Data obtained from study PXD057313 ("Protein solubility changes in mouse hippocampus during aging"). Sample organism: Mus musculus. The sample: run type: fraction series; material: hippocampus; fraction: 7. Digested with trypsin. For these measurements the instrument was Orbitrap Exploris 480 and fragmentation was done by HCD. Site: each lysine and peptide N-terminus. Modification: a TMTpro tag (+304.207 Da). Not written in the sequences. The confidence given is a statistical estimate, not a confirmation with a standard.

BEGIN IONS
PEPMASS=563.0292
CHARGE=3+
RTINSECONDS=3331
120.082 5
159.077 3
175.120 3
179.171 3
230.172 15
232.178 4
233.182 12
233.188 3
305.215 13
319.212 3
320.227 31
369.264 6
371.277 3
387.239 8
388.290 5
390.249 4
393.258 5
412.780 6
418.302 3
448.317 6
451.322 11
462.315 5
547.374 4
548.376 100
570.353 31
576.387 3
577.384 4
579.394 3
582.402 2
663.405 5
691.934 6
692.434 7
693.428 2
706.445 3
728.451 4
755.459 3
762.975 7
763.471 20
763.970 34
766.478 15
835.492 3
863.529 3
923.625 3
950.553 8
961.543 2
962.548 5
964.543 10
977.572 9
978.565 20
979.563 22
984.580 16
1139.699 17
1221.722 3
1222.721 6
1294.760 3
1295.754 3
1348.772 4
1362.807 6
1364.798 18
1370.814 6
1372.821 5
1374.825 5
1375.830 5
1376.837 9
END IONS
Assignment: KSVTDPK, near certain, 99%
Modified residues: only the fixed ones
Elemental formula: C57[13C]21H134N12[15N]6O21
Precursor error: +9.5 ppm
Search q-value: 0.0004
Order not shown by the fragments: none
Assigned peaks: 305.215 [cleaved tag]; 369.264 [b1++]; 412.780 [b2++]; 451.322 [y1+]; 462.315 [b3++]; 548.376 [y2+]; 570.353 [b5++]; 663.405 [y3+]; 863.529 [y5+]; 923.625 [b3+]; 950.553 [y6+]; 1139.699 [b5+]